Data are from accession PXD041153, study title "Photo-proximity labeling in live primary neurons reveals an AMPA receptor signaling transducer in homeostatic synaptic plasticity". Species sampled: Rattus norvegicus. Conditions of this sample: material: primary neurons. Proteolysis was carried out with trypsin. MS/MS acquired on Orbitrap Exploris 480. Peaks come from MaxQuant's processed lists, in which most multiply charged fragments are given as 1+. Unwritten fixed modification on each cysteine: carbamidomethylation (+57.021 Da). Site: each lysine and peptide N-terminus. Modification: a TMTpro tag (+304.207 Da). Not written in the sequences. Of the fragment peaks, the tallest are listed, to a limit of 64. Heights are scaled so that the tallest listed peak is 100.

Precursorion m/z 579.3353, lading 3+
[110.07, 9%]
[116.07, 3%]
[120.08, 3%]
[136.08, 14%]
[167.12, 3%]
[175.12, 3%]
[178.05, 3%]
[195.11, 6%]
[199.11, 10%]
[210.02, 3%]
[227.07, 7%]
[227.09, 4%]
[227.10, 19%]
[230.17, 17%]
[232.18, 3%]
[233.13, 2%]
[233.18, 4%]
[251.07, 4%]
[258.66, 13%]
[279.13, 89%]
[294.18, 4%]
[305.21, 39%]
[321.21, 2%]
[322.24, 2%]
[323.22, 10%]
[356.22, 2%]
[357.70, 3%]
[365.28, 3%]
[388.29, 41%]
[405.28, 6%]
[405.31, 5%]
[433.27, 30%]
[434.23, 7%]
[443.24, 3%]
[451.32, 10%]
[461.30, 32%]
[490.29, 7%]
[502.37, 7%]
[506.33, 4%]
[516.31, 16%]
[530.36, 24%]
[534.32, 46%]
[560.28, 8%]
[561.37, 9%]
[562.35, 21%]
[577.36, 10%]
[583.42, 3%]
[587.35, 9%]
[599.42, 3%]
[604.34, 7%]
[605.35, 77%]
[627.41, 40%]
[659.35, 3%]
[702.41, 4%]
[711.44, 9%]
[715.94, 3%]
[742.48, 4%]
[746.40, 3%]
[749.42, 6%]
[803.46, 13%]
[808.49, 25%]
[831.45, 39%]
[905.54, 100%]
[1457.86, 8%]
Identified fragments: 136.08 (imm. Y); 167.12 (int PP-28); 195.11 (int PP); 199.11 (int PE-28); 227.10 (int PE); 279.13 (y2); 305.21 (cleaved tag); 356.22 (y3^2); 405.28 (a1); 433.27 (b1); 502.37 (int PK-28); 506.33 (a2); 516.31 (b2-18); 530.36 (int PK); 534.32 (b2); 577.36 (a3); 587.35 (b3-18); 605.35 (b3); 627.41 (int PPK); 702.41 (b4); 711.44 (y3); 803.46 (a5); 808.49 (y4); 831.45 (b5); 905.54 (y5); 1457.86 (b8)
Proposed peptide: QTAPEPPKPY
Probability correct: 99%
Other candidates: nothing close
Modifications: only the fixed ones; Elemental formula: C68[13C]14H128N14[15N]4O22; Precursor error: +2.2 ppm; Matched intensity: 70%; Cleavages seen: 8 of 9; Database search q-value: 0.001; Measured neutral mass: 1734.984 Da; Order not fixed by the main ion series: P9-Y10